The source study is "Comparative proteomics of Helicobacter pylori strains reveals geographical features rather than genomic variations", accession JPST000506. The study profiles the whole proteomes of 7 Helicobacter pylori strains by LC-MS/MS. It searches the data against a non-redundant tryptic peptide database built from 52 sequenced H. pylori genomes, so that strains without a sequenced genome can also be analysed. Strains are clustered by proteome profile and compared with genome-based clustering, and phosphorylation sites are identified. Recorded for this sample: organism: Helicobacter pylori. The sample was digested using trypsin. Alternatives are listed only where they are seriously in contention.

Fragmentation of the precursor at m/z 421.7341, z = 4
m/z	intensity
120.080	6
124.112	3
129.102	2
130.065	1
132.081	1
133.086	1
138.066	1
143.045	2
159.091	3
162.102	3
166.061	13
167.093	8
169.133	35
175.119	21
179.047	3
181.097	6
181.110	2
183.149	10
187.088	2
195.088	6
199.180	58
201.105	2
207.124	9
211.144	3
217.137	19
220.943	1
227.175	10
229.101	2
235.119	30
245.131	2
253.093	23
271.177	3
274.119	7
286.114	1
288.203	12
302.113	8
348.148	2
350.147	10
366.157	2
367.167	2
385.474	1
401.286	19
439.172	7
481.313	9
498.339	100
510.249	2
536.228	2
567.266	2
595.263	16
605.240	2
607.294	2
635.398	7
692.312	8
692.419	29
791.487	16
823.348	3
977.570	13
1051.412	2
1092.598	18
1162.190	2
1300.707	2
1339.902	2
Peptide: LIMPHDWVGHPLLR
Confidence: confident
Modifications: none; Error: -0.4 ppm; Matched intensity: 79%; Bond coverage: 10 of 13; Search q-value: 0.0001; Measured neutral mass: 1682.907 Da; Order not fixed by the main ion series: M3-H5
Annotated peaks:
159.09,imm. W
167.09,int GH-28
175.12,y1
183.15,int PL-28
195.09,int GH
199.18,a2
201.11,int MP-28
207.12,int PH-28
211.14,int PL
217.14,int IM-28
227.18,b2
229.10,int MP
235.12,int PH
245.13,int IM
253.09,int HD
271.18,y2-17
274.12,int DW-28
288.20,y2
302.11,int DW
350.15,int PHD
366.16,int MPH
401.29,y3
439.17,int HDW
481.31,y4-17
498.34,y4
536.23,int PHDW
635.40,y5
692.31,int PHDWVG
692.42,y6
791.49,y7
977.57,y8
1092.60,y9